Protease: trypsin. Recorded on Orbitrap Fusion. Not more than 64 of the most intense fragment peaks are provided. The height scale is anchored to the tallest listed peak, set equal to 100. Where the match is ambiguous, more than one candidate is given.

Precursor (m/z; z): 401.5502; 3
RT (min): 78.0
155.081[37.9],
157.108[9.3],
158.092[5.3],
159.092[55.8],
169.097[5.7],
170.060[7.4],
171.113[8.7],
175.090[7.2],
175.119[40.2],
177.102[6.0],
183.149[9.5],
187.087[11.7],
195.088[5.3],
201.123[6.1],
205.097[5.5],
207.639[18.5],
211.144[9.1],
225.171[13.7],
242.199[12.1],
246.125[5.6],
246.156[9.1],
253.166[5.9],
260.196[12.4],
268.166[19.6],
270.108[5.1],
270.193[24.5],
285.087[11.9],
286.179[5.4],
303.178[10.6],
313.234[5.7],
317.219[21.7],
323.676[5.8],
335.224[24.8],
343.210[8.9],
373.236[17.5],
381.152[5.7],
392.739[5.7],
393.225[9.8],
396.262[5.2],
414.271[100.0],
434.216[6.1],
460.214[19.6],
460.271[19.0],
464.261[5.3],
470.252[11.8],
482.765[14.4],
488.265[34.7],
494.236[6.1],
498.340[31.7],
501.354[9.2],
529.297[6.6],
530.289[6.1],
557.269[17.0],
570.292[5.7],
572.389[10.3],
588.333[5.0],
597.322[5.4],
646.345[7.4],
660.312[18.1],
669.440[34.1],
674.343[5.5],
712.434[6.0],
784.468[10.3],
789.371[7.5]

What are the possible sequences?
RLMSWDPGLK
ID confidence: probable, 95%

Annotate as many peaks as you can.
mz,ion
159.092,imm W
207.639,y4²⁺
242.199,a2
253.166,b2-NH3
260.196,y2
268.166,PGL internal
270.108,DPG internal
270.193,b2
317.219,y3
373.236,a3
396.262,y4-H2O
414.271,y4
460.271,a4
470.252,b4-H2O
488.265,b4
529.297,y5
646.345,a5
674.343,b5
789.371,b6
Probably co-isolated: FGVIDPAKVVR (3+), giving y1 175.119, b2 205.097, y4 501.354, y5 572.389, y6 669.440, y7 784.468